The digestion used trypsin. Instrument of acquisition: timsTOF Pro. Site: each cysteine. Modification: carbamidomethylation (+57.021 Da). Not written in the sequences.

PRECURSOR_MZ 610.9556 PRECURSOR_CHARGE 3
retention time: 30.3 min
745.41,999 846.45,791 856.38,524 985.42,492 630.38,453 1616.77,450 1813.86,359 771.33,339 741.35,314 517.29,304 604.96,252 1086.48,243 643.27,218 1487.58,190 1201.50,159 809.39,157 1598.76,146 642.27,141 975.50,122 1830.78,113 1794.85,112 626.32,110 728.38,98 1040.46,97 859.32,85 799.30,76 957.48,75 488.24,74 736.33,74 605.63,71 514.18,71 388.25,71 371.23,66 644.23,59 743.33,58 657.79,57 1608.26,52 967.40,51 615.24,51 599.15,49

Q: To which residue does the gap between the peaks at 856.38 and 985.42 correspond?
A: The gap comes to 129.04. The residue that fits is glutamate (E), residue mass 129.04.

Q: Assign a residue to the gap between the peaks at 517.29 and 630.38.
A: The separation is 113.09, consistent with leucine or isoleucine (L/I) at residue mass 113.08.

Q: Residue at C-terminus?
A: Lysine, i.e. K.

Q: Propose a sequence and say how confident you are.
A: {"DVKPWDDETDLEQLK": "99%"}

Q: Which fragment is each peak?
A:
388.25  y3
517.29  y4
630.38  y5
745.41  y6
846.45  y7
975.50  y8
488.24  y8 2+
1616.77  y13
626.32  b5
741.35  b6
856.38  b7
985.42  b8
1086.48  b9
1201.50  b10
657.79  b11 2+
371.23  y3-NH3
728.38  y6-NH3
957.48  y8-H2O
736.33  y12-NH3 2+
1598.76  y13-H2O
967.40  b8-H2O
604.96  precursor-H2O 3+

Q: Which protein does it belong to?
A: Elongation factor 1-beta (PDIGIT_LOCUS971, A0A9W4U0U8), residues 149 to 163.

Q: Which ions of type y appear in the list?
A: y3, y4, y5, y6, y7, y8 and y13.

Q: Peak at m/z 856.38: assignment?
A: mz=856.38; ion=b7; description=the first 7 residues (DVKPWDD), charge 1+